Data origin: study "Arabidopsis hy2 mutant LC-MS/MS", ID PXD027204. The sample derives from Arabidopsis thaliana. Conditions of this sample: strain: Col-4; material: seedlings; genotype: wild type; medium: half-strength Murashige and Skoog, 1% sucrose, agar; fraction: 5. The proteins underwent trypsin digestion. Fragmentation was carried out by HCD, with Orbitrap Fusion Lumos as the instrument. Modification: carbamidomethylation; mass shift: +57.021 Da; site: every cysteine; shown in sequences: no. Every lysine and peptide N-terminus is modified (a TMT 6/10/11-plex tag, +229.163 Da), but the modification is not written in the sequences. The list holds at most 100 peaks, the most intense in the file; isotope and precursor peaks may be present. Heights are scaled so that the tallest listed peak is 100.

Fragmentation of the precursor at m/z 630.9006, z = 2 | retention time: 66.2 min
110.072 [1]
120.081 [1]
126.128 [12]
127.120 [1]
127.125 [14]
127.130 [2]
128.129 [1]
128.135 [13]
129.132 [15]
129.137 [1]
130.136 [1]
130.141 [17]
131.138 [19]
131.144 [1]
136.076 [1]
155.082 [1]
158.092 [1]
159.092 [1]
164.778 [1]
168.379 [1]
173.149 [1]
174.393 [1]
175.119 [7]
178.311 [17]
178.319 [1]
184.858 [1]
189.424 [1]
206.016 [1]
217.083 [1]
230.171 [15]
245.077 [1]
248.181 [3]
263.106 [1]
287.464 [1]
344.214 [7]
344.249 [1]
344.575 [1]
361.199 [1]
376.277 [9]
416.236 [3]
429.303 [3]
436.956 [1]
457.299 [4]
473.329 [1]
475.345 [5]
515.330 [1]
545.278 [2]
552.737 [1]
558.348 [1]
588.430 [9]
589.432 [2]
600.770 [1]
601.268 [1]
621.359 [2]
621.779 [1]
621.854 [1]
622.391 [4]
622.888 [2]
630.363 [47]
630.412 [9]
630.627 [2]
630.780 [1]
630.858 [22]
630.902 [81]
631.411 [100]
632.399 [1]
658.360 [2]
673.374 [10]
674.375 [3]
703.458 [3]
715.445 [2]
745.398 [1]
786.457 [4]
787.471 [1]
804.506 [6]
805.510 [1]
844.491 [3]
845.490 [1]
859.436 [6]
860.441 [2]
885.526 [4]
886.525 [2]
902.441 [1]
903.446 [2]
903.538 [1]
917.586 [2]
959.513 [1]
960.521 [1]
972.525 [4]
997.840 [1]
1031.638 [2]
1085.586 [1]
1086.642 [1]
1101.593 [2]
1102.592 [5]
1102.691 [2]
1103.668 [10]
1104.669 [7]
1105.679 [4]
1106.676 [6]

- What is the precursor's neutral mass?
  That works out to 1259.787 Da: (m/z − 1.00728) × 2.

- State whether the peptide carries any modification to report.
  No, none.

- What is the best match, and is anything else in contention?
  NITDLVK, 0.99

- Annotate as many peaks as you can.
  126.128 (reporter), 127.120 (reporter), 127.125 (reporter), 127.130 (reporter), 128.129 (reporter), 128.135 (reporter), 129.132 (reporter), 129.137 (reporter), 130.136 (reporter), 130.141 (reporter), 131.138 (reporter), 131.144 (reporter), 230.171 (cleaved tag), 344.214 (b1), 376.277 (y1), 429.303 (a2), 457.299 (b2), 475.345 (y2), 558.348 (b3), 588.430 (y3), 589.432 (y3 13C), 622.391 (p-NH3++), 622.888 (p-NH3++ 13C), 630.902 (p++), 673.374 (b4), 674.375 (b4 13C), 703.458 (y4), 786.457 (b5), 787.471 (y5-NH3), 804.506 (y5), 805.510 (y5 13C), 885.526 (b6), 886.525 (b6 13C), 917.586 (y6)
Probably co-isolated: ADEISNIIR, 2+, precursor 630.36. Ions: 175.119 (y1), 416.236 (b2), 515.330 (y4), 545.278 (b3), 658.360 (b4), 715.445 (y6), 745.398 (b5), 844.491 (y7), 859.436 (b6), 959.513 (y8), 972.525 (b7)